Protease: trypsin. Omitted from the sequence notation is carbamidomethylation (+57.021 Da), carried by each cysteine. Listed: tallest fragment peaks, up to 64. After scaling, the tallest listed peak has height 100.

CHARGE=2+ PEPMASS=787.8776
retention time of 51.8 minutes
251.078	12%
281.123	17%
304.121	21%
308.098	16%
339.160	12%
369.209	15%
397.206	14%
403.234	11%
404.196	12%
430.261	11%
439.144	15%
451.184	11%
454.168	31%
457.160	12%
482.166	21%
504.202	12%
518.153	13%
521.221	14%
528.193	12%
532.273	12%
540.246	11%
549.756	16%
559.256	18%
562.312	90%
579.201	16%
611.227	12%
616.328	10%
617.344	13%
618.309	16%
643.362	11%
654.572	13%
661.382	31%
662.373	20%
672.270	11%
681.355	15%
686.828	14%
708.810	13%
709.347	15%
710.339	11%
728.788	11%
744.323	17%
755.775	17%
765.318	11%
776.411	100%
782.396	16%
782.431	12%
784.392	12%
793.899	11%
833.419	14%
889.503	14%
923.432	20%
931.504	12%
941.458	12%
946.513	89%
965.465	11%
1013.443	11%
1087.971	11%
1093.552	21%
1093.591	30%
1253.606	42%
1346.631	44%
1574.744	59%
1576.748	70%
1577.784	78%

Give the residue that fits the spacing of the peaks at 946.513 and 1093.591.
The gap comes to 147.078. The residue that fits is phenylalanine (F), residue mass 147.068.

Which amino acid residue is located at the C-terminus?
Lysine, K.

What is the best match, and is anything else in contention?
1) GTYCFGIDVGGTTVK, 0.99

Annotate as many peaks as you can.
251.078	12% n/a
281.123	17% n/a
304.121	21% b3-H2O
308.098	16% n/a
339.160	12% n/a
369.209	15% n/a
397.206	14% n/a
403.234	11% n/a
404.196	12% n/a
430.261	11% y4-H2O
439.144	15% n/a
451.184	11% n/a
454.168	31% n/a
457.160	12% n/a
482.166	21% b4
504.202	12% n/a
518.153	13% n/a
521.221	14% n/a
528.193	12% n/a
532.273	12% n/a
540.246	11% n/a
549.756	16% n/a
559.256	18% n/a
562.312	90% y6
579.201	16% n/a
611.227	12% b5-H2O
616.328	10% n/a
617.344	13% n/a
618.309	16% y12-H2O++
643.362	11% y7-H2O
654.572	13% n/a
661.382	31% y7
662.373	20% n/a
672.270	11% n/a
681.355	15% n/a
686.828	14% n/a
708.810	13% n/a
709.347	15% n/a
710.339	11% n/a
728.788	11% n/a
744.323	17% n/a
755.775	17% n/a
765.318	11% n/a
776.411	100% y8
782.396	16% n/a
782.431	12% n/a
784.392	12% n/a
793.899	11% n/a
833.419	14% n/a
889.503	14% y9
923.432	20% n/a
931.504	12% n/a
941.458	12% n/a
946.513	89% y10
965.465	11% n/a
1013.443	11% b9
1087.971	11% n/a
1093.552	21% n/a
1093.591	30% y11
1253.606	42% y12
1346.631	44% n/a
1574.744	59% prec
1576.748	70% n/a
1577.784	78% n/a

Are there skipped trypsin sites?
Count: 0.

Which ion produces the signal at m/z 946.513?
What appears at m/z 946.513 is y10, namely the last 10 residues (GIDVGGTTVK), charge 1+.

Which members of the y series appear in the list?
y6, y7, y8, y9, y10, y11 and y12.

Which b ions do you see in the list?
b4 and b9.